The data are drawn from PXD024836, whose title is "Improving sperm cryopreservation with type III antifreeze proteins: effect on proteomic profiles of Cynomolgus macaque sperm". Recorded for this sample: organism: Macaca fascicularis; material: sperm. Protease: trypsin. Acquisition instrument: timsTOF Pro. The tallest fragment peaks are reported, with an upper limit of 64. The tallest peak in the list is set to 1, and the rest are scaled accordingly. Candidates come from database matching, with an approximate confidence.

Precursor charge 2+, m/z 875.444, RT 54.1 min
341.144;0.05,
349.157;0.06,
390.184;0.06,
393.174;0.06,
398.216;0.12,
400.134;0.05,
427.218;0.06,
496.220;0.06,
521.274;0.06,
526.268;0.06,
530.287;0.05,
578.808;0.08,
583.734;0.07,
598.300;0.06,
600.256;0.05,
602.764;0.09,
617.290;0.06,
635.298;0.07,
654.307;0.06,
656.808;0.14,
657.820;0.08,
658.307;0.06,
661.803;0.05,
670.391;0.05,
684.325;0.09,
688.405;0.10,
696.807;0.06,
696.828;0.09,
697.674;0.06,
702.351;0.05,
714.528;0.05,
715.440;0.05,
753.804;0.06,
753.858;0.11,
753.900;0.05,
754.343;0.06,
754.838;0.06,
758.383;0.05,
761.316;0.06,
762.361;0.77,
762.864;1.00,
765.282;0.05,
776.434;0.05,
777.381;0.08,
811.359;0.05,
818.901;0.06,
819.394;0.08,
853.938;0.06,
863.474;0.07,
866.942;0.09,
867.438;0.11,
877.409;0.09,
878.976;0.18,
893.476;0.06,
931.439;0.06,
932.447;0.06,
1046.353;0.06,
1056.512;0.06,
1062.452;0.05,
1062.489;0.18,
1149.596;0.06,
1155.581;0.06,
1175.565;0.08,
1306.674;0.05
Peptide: LLPNHLMETLYSYR
Probability: 0.90
Alternative assignments: nothing close
Calculated mass: 1748.8920 Da
Intensity explained: 43%
Backbone bonds with an ion: 6 of 13
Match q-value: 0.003
Measured neutral mass: 1748.873 Da
Fragment ions: 349.157 -> int(PNH), 656.808 -> y10^2+, 670.391 -> b6-H2O, 684.325 -> y5-NH3, 688.405 -> b6, 762.361 -> y12^2+, 762.864 -> y12^2+ isotope, 818.901 -> y13^2+, 931.439 -> y7, 932.447 -> y7 isotope, 1062.489 -> y8, 1175.565 -> y9